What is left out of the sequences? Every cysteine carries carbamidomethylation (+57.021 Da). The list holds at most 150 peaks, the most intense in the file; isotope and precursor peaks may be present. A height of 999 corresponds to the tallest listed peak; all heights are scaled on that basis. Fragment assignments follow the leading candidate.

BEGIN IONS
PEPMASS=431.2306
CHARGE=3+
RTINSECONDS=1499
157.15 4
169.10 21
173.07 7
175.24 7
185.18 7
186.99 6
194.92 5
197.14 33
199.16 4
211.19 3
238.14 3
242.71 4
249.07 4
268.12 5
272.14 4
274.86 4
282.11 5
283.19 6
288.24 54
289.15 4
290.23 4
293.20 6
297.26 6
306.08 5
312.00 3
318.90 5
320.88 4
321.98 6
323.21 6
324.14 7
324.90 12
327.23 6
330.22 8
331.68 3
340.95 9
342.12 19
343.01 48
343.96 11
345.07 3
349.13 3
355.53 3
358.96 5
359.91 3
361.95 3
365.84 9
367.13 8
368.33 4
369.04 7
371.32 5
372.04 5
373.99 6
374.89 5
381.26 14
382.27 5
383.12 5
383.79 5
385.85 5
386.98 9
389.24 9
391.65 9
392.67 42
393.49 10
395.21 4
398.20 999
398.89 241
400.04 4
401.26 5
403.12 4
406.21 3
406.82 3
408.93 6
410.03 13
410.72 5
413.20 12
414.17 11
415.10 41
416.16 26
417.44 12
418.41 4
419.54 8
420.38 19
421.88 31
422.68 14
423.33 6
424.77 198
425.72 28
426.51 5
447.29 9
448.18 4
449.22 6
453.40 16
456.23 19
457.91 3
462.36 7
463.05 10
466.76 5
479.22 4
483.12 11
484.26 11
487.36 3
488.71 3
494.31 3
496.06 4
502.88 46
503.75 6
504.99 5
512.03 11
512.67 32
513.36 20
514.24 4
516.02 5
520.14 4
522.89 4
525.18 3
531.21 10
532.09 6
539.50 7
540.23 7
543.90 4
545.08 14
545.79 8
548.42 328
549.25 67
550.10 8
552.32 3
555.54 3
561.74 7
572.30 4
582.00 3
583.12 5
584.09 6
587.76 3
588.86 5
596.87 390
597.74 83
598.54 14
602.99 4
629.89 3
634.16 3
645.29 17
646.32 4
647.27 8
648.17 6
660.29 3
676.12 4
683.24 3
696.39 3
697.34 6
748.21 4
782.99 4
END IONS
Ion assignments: 288.24 -> y2 +IR | 512.67 -> y8(2+) | 548.42 -> y9(2+) +A | 596.87 -> y10(2+) +P | 398.20 -> y10(3+) | 197.14 -> b2 +VP | 502.88 -> b9(2+) | 169.10 -> a2
Suggested sequence: VPALEHNNEIR, confident
Modified residues: none
Molecular formula: C55H90N18O18
Monoisotopic mass: 1290.6680 Da
Cleavages seen: 4 of 10
Measured neutral mass: 1290.670 Da
Order taken from the database: L4-E9, I10-R11

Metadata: Cleaved with trypsin. Note that fragmentation was by CID. The fragment scans are low resolution (about ±0.5 m/z).